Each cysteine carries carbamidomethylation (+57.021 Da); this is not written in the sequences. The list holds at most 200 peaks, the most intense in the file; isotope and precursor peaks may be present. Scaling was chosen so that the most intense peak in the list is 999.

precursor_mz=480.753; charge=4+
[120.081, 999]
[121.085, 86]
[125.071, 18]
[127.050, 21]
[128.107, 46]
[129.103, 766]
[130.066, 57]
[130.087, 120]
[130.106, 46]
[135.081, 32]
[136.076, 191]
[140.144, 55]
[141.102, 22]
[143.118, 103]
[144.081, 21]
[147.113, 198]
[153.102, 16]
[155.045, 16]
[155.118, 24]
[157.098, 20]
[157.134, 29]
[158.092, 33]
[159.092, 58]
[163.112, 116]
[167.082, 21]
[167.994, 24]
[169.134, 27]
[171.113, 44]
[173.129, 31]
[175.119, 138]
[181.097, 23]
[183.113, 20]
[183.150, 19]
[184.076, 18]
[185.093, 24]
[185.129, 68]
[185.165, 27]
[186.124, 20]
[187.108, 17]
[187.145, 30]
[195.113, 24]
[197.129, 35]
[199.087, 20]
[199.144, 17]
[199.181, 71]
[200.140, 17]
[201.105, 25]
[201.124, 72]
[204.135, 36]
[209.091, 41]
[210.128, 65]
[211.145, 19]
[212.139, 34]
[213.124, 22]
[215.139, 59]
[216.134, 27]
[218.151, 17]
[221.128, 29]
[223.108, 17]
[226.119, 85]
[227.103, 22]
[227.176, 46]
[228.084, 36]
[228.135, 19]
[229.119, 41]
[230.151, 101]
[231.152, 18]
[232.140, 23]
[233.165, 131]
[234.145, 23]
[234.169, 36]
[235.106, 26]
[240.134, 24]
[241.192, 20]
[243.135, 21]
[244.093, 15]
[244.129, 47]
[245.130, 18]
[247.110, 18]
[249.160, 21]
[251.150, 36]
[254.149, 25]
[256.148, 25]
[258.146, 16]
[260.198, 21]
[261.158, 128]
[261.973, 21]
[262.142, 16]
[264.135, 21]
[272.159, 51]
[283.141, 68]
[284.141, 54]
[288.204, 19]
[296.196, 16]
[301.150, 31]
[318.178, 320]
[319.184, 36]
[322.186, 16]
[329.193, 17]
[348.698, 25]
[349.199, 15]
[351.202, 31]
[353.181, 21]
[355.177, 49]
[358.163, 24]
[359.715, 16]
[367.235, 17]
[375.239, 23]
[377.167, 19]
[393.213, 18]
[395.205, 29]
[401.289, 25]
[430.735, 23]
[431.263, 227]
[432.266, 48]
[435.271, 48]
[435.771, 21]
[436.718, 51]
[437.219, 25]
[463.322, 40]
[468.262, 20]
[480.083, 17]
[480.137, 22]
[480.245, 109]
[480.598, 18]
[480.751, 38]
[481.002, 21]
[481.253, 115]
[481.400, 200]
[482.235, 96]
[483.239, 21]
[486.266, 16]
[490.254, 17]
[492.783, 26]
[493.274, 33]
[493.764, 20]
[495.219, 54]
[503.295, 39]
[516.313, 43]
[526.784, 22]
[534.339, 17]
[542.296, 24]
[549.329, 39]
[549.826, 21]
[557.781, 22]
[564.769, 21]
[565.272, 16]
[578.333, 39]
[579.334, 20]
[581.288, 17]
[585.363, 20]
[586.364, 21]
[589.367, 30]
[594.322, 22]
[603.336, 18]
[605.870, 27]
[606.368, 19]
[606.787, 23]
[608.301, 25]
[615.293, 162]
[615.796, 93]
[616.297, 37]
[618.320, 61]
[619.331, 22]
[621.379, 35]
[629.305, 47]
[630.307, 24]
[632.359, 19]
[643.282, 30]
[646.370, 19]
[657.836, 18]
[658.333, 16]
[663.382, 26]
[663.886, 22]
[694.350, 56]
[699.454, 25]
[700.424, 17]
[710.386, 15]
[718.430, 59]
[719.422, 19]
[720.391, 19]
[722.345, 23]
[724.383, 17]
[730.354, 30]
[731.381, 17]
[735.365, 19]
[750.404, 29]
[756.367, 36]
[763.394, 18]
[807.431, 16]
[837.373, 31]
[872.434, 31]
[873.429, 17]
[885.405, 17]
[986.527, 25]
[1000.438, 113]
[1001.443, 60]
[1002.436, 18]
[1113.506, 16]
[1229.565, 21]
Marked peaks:
147.113	y1 +K
261.158	y2 +N
318.178	y3 +G
431.263	y4 +I
216.134	y4++
578.333	y5 +F
230.151	b2 +TK
393.213	b3 +Y
735.365	b6 +DNL
872.434	b7 +H
436.718	b7++
557.781	b9++ +LE
615.293	b10++ +D
129.103	y1-H2O
130.087	y1-NH3
244.129	y2-NH3
301.150	y3-NH3
212.139	b2-H2O
213.124	b2-NH3
606.787	b10-NH3++
480.751	p++++
358.163	internal LED
495.219	internal HLED
120.081	Imm-F
136.076	Imm-Y
121.085	Imm-F iso1
130.106	y1-H2O iso1
231.152	b2 iso1
245.130	y2-NH3 iso1
319.184	y3 iso1
432.266	y4 iso1
437.219	b7++ iso1
481.002	p++++ iso1
579.334	y5 iso1
615.796	b10++ iso1
616.297	b10++ iso2
873.429	b7 iso1
Peptide matches:
* TKYDNLHLEDLFIGNK 99%
Formula: C87H134N22O27
Intensity explained: 43%
Backbone bonds with an ion: 11 of 15
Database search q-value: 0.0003
Precursor neutral mass: 1918.983 Da

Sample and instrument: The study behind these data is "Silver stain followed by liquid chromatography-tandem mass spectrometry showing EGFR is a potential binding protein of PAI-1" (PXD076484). Sample species: Homo sapiens. Cleaved with trypsin. Spectra were recorded on Q Exactive Plus using HCD fragmentation.